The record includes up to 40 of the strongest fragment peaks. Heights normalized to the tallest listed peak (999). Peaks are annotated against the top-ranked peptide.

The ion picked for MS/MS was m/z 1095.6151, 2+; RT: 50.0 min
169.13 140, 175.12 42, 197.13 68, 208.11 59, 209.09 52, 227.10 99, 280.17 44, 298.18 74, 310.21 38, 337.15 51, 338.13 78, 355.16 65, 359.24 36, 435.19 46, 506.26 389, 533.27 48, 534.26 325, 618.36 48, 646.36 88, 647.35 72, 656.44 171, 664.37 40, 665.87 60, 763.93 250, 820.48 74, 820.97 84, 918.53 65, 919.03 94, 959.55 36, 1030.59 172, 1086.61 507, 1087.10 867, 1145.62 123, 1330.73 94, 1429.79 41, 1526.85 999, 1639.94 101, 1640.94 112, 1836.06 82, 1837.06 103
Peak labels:
y1 +R 175.12
y3 +IA 359.24
y6 +LAI 656.44
y9 +TSD 959.55
y10 +A 1030.59
y11 +D 1145.62
y12 +K[Carbamidomethyl] 1330.73
y12²⁺ 665.87
y13 +V 1429.79
y14 +P 1526.85
y14²⁺ 763.93
y15 +I 1639.94
y15²⁺ 820.48
y17 +PV 1836.06
y17²⁺ 918.53
b3 +QPE 355.16
b6 +PVI 664.37
b2-H2O 208.11
b2-NH3 209.09
b3-H2O 337.15
b3-NH3 338.13
b4-NH3 435.19
b5-H2O 533.27
b5-NH3 534.26
b6-H2O 646.36
precursor-H2O²⁺ 1086.61
precursor-NH3²⁺ 1087.10
internal PV-CO 169.13
internal PV 197.13
internal PE 227.10
internal PVI 310.21
y15²⁺ isotope 820.97
y17²⁺ isotope 919.03
y15 isotope 1640.94
y17 isotope 1837.06
Best candidate: QPEPVIPVK[Carbamidomethyl]DATSDLAIIAR
Estimated confidence: high, 90%
PTMs: carbamidomethylation on K9 | Chemical formula: C97H164N26O31 | Calculated mass: 2189.2056 Da | Error: +4.6 ppm | Share of listed intensity explained: 89% | Bond coverage: 11 of 19 | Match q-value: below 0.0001 | Protein's organism: Homo sapiens | Precursor neutral mass: 2189.216 Da | Order not fixed by the main ion series: Q1-E3, P4-V5, T12-D14, L15-I17, I18-A19

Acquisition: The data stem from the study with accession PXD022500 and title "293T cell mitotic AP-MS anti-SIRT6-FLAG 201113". Derived from Homo sapiens. Recorded for this sample: strain: HEK293T; material: cells; treatment: paclitaxel (mitotic arrest); time: mitosis; medium: DMEM with 10% fetal bovine serum; extract: anti-FLAG immunoprecipitation, in-gel digest. The digestion used trypsin. Fragment spectra were generated by HCD and measured on Q Exactive HF.